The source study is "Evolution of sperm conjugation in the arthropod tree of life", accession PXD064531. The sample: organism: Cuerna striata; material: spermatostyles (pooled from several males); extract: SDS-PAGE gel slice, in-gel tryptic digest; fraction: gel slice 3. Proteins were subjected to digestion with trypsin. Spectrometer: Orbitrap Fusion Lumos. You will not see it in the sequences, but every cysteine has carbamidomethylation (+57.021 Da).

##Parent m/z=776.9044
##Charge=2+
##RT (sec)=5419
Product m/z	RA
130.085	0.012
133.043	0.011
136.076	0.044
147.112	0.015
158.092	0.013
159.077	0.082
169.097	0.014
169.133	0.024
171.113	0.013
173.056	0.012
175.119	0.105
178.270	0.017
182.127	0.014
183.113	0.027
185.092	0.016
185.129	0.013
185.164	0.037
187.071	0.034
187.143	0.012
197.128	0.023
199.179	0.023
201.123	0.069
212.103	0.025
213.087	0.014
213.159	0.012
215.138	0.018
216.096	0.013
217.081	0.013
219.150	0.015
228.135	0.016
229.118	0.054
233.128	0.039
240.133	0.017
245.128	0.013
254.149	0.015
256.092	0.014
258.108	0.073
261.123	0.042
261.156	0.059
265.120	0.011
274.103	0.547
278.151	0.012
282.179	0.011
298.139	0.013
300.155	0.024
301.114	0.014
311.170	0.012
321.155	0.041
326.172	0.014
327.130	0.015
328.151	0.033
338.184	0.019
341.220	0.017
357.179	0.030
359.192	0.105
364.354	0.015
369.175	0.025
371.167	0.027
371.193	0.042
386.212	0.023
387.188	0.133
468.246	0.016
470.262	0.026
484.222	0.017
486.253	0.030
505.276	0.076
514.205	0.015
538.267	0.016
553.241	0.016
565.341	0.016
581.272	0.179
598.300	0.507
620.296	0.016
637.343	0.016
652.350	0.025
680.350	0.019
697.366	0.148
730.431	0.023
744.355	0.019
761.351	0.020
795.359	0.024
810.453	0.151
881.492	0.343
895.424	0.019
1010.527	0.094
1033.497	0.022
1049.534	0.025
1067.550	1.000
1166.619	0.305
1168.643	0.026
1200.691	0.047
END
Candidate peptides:
1. SADLVGEALVPYYR | 0.99
Precursor error: +0.6 ppm; Bonds covered: 11 of 13; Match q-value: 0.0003; Observed mass: 1551.794 Da; Order not shown by the fragments: S1-A2, P11-Y12
Peak annotations:
mz,ion
175.119,y1+
338.184,y2+
598.300,y4+
697.366,y5+
810.453,y6+
881.492,y7+
1010.527,y8+
1067.550,y9+
1166.619,y10+
159.077,b2+
274.103,b3+
387.188,b4+
486.253,b5+
158.092,y1-NH3+
321.155,y2-NH3+
484.222,y3-NH3+
581.272,y4-NH3+
1049.534,y9-H2O+
256.092,b3-H2O+
369.175,b4-H2O+
468.246,b5-H2O+
359.192,a4+
169.133,int VP-CO
185.129,int AL
185.164,int LV-CO
187.071,int AD
197.128,int VP
201.123,int DL-CO
213.159,int LV
229.118,int DL
233.128,int PY-CO
258.108,int GEA
261.123,int PY
300.155,int ADL
357.179,int VGEA
371.193,int GEAL
136.076,imm(Y)